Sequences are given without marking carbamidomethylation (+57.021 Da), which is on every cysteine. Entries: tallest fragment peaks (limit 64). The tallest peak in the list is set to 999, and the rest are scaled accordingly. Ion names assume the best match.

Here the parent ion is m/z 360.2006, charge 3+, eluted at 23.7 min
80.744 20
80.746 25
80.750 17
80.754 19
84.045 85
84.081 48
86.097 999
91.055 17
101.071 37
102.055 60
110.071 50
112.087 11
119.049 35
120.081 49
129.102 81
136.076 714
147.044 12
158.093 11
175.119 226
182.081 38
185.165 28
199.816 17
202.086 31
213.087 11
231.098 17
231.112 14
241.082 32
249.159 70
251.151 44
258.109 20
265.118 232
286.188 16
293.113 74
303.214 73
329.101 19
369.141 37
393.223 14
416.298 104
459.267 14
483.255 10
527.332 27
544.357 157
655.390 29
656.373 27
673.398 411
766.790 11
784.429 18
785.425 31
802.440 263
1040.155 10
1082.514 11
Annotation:
y1: 175.119
y2: 303.214
y3: 416.298
y4: 544.357
y5: 673.398
y6: 802.440
y7²⁺: 483.255
y1-NH3: 158.093
y2-NH3: 286.188
y4-NH3: 527.332
y5-H2O: 655.390
y5-NH3: 656.373
y6-H2O: 784.429
a2: 249.159
internal-EQ: 258.109
internal-YE-CO: 265.118
internal-YE: 293.113
imm. E-H2O: 84.045
imm. K-NH3: 84.081
imm. L/I: 86.097
imm. Q: 101.071
imm. E: 102.055
imm. R-NH3: 112.087
imm. Y: 136.076
Candidate: IYEEQLKR [0.99]
Mods: none; Theoretical neutral mass: 1077.5819 Da; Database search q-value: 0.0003; Protein's organism: Schistosoma mansoni; Stretches of unproven order: none

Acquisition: Derived from Schistosoma mansoni. Conditions of this sample: material: esophageal fragment; time: adult, 45 days after mouse infection. The sample was digested using trypsin.